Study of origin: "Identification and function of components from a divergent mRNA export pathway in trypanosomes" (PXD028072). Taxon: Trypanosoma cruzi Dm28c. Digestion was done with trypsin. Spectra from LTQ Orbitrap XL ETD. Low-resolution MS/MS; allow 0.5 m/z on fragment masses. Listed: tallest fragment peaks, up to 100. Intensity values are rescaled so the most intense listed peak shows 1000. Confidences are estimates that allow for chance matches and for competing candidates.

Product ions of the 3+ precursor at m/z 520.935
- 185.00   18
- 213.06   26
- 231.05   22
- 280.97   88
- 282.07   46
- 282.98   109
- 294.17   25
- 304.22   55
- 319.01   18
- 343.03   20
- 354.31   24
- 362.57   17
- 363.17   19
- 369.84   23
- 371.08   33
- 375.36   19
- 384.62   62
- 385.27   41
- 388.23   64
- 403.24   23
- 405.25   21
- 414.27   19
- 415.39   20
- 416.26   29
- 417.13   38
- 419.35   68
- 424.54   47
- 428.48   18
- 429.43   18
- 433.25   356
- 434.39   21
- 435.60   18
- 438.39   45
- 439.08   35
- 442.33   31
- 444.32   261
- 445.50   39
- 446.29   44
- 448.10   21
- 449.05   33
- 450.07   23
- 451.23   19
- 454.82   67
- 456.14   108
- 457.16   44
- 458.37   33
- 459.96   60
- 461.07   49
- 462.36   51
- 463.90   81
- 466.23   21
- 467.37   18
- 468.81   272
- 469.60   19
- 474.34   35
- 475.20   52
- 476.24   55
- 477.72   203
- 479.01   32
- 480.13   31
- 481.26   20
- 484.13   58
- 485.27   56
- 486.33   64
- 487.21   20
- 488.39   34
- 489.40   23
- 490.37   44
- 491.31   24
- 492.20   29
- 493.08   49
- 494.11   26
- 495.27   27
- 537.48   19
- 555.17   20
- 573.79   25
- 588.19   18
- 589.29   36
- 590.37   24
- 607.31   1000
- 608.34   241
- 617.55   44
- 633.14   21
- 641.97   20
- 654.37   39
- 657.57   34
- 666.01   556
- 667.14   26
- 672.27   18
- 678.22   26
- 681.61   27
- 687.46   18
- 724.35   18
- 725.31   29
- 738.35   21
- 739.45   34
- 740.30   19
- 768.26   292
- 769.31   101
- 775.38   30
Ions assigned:
* 231.05 = b2
* 433.25 = b8-H2O(2+)
* 444.32 = y12(3+)
* 468.81 = b9-H2O(2+)
* 477.72 = b9(2+)
* 607.31 = y5
* 608.34 = y5 isotope
* 666.01 = y12(2+)
* 768.26 = b7-H2O
* 769.31 = b7-H2O isotope
* 775.38 = y7
Match: ETPSEKNPAPTVYK
Est. probability: 99%
Alternatives: n/a
PTMs: none; Calculated mass: 1559.7831 Da; Share of listed intensity explained: 52%